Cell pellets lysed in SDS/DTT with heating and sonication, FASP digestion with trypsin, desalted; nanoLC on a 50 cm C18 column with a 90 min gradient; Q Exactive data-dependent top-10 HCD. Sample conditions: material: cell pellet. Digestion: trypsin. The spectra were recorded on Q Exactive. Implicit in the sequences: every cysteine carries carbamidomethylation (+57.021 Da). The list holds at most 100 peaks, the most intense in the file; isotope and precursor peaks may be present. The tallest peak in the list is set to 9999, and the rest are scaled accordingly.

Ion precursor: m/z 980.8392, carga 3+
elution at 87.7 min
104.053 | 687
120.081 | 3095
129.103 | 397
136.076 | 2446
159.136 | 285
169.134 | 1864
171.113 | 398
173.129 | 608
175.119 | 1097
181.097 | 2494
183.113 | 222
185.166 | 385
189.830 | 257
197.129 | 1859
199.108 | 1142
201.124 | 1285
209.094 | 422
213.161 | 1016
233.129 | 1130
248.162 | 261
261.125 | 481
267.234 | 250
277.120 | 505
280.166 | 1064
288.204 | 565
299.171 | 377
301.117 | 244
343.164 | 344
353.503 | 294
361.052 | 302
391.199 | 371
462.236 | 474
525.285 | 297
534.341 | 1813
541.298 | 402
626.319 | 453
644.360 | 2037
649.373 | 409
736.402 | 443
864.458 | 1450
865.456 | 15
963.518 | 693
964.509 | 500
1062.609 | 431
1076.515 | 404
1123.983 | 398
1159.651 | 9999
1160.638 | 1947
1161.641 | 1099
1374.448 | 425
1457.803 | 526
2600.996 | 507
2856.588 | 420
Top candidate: LVIDNVMMEYFEPTVPVVQSDVFIR
Confidence: fairly confident
Modifications: none
Monoisotopic mass: 2939.4813 Da
Precursor error: +4.9 ppm
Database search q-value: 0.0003
Observed mass: 2939.496 Da
Stretches of unproven order: L1-V2, I3-V15, V22-F23
Labelled peaks:
immonium M	104.053
immonium F	120.081
immonium Y	136.076
internal VP-CO	169.134
internal PT-CO	171.113
internal TV-CO	173.129
y1	175.119
internal PT-H2O	181.097
internal TV-H2O	183.113
a2	185.166
internal VP	197.129
internal PT	199.108
internal TV	201.124
b2	213.161
internal FE	277.120
y2	288.204
internal IDN	343.164
y4	534.341
internal PVVQSD	626.319
y5	649.373
y6	736.402
y7	864.458
y7 isotope	865.456
y8	963.518
y9	1062.609
y10	1159.651